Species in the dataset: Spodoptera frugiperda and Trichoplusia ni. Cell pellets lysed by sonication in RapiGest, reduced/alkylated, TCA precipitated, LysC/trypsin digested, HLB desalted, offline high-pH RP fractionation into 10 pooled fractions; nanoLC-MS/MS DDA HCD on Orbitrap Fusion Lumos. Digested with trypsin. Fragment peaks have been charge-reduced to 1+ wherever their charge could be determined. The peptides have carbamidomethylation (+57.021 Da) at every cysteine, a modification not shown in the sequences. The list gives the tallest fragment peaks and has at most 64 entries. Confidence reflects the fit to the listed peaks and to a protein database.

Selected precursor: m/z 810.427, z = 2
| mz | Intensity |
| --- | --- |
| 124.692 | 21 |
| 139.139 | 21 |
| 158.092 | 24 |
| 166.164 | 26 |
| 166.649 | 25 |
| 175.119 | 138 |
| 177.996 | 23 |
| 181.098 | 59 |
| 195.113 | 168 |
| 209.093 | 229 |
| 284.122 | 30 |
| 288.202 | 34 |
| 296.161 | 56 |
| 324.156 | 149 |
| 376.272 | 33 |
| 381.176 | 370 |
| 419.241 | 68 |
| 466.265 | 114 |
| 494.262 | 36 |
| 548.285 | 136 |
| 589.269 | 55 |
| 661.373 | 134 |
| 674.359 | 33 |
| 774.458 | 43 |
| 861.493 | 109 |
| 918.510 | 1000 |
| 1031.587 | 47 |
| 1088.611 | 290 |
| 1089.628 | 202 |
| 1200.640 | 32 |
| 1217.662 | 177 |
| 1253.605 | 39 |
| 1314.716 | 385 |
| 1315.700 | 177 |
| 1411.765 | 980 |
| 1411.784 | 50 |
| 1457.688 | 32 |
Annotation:
- y(1), 175.119
- y(2), 288.202
- y(3), 419.241
- y(4), 548.285
- y(5), 661.373
- y(6), 774.458
- y(7), 861.493
- y(8), 918.510
- y(9), 1031.587
- y(10), 1088.611
- y(11), 1217.662
- y(12), 1314.716
- y(13), 1411.765
- b(2), 209.093
- b(6), 589.269
- y(1)-NH3, 158.092
- y(11)-NH3, 1200.640
- a(2), 181.098
- int PP, 195.113
- int PPE, 324.156
- int PPEG, 381.176
- int PPEGL, 494.262
Shortlist:
1. (-17.03)-QPPPEGLGSLIEMLR [99%]
PTMs: cyclisation to pyroglutamate on the N-terminus
Bond coverage: 13 of 14
Measured neutral mass: 1618.839 Da